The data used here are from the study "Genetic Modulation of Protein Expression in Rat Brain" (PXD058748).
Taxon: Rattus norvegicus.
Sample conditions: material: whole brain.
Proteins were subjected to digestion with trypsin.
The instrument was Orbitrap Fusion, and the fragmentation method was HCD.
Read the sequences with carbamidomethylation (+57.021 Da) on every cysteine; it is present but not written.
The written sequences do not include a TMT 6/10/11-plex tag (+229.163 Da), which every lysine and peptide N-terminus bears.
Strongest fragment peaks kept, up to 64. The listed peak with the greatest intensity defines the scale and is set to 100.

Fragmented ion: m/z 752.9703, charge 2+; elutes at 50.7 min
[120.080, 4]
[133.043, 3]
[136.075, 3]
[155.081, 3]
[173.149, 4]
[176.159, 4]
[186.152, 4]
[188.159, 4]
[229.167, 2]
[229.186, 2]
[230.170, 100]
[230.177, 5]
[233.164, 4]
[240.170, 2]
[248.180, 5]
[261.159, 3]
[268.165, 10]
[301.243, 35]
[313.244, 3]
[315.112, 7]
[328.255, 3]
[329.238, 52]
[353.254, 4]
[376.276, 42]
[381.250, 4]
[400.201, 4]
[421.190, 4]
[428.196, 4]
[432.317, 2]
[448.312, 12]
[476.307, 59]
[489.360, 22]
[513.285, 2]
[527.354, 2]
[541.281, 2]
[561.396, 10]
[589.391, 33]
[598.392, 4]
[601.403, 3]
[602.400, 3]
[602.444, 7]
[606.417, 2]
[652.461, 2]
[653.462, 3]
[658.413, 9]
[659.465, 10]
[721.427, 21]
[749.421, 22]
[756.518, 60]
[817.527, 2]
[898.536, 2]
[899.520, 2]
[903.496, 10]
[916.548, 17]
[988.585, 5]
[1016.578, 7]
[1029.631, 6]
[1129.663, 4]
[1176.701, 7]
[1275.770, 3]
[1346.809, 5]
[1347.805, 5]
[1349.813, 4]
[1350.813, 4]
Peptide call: VFLCPGLLK - 99%
Theoretical neutral mass: 1503.9253 Da
Bonds covered: 8 of 8
Precursor neutral mass: 1503.926 Da
Order not fixed by the main ion series: none
Assigned peaks: immonium F (120.080) | immonium C(cam) (133.043) | internal PG (155.081) | intact tag (230.170) | internal FL-CO (233.164) | internal FL (261.159) | internal PGL (268.165) | a1 (301.243) | internal CPG (315.112) | b1 (329.238) | y1 (376.276) | internal PGLL (381.250) | internal FLC (421.190) | internal LCPG (428.196) | a2 (448.312) | b2 (476.307) | y2 (489.360) | a3 (561.396) | b3 (589.391) | y3 (602.444) | y4 (659.465) | a4 (721.427) | b4 (749.421) | y5 (756.518) | y6-NH3 (899.520) | b6 (903.496) | y6 (916.548) | a7 (988.585) | b7 (1016.578) | y7 (1029.631) | b8 (1129.663) | y8 (1176.701)